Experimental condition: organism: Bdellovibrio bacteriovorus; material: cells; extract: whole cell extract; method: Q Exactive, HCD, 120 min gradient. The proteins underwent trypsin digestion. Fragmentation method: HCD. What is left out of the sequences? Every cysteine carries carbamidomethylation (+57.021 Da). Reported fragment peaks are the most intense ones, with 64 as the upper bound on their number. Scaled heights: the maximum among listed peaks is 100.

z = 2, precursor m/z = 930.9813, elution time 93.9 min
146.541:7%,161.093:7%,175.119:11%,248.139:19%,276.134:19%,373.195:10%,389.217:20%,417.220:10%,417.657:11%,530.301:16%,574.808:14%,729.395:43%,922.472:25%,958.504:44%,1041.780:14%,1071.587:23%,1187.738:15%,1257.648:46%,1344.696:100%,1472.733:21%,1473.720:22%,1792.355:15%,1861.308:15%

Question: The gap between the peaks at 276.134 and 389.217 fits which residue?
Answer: The peaks are 113.083 apart, matching leucine or isoleucine (L/I) with residue mass 113.084.

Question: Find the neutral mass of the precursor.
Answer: Subtract 1.00728 from the m/z and multiply the result by 2: 1859.948 Da.

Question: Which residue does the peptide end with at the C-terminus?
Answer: R (arginine).

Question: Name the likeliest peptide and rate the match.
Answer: QFLQSGELTQAQLQNR (very strong)

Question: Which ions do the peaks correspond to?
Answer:
- 175.119: y1+
- 248.139: a2+
- 276.134: b2+
- 389.217: b3+
- 417.220: y3+
- 530.301: y4+
- 729.395: y6+
- 922.472: prec-NH3++
- 958.504: y8+
- 1071.587: y9+
- 1257.648: y11+
- 1344.696: y12+
- 1472.733: y13+

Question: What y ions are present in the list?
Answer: y1, y3, y4, y6, y8, y9, y11, y12 and y13.

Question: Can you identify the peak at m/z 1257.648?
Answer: mz=1257.648; ion=y11+; description=the last 11 residues (GELTQAQLQNR), charge 1+

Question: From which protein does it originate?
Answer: D-alanyl-D-alanine dipeptidase (aad, Q6MJW2, Bdellovibrio bacteriovorus), residues 149 to 164.